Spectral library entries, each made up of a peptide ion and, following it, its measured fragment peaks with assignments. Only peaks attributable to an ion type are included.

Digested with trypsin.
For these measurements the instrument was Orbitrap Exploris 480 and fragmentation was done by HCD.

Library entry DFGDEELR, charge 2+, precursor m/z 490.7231
102.0559 13 imm. E
120.0813 28 imm. F
175.1202 32 y(1)
235.1094 87 a(2)
263.1042 12 b(2)
271.1785 7 y(2)-17
288.2041 10 y(2)
546.2924 17 y(4)
661.3235 15 y(5)
718.3403 100 y(6)
Est. probability: 0.99

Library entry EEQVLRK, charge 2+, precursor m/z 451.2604
101.0715 24 imm. Q
102.0554 18 a(1)
129.1028 38 y(1)-18
130.0862 10 y(1)-17
147.1130 15 y(1)
231.0980 24 a(2)
241.0834 22 b(2)-18
258.1077 6 int(EQ)
259.0909 7 b(2)
303.2143 19 y(2)
313.7052 30 y(5)-17(2+)
369.1392 37 b(3)-18
377.7347 12 y(6)-18(2+)
378.2314 6 y(6)-17(2+)
386.7342 8 y(6)(2+)
387.1495 9 b(3)
399.2743 4 y(3)-17
416.2993 48 y(3)
442.2556 100 p-18(2+)
468.2073 4 b(4)-18
515.3718 47 y(4)
626.4065 18 y(5)-17
643.4279 64 y(5)
737.3885 6 b(6)-18
755.4071 7 b(6)
772.4596 8 y(6)
Est. probability: 0.99

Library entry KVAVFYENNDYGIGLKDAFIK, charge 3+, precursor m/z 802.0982
102.0557 7 imm. E
120.0816 13 imm. F
129.1030 65 y(1)-18
130.0872 9 y(1)-17
136.0763 23 imm. Y
147.1137 19 y(1)
260.1983 6 y(2)
318.1826 7 int(AVF)
398.2800 10 b(4)
478.3081 9 y(4)
531.3246 9 y(10)(2+)
545.3455 7 b(5)
593.3317 8 y(5)
612.8566 7 y(11)(2+)
721.4258 9 y(6)
775.4030 33 y(14)-18(2+)
840.4254 8 y(15)-17(2+)
848.9363 63 y(15)(2+)
891.5370 29 y(8)
921.9494 8 y(16)-17(2+)
922.4567 11 y(16)-17(2+)+i
930.4696 79 y(16)(2+)
930.9692 100 y(16)(2+)+i
1004.0047 14 y(17)(2+)
1061.6447 16 y(10)
1089.0631 12 y(19)(2+)
1180.5686 12 b(10)
1224.7063 9 y(11)
1400.6702 7 b(12)
Est. probability: 0.99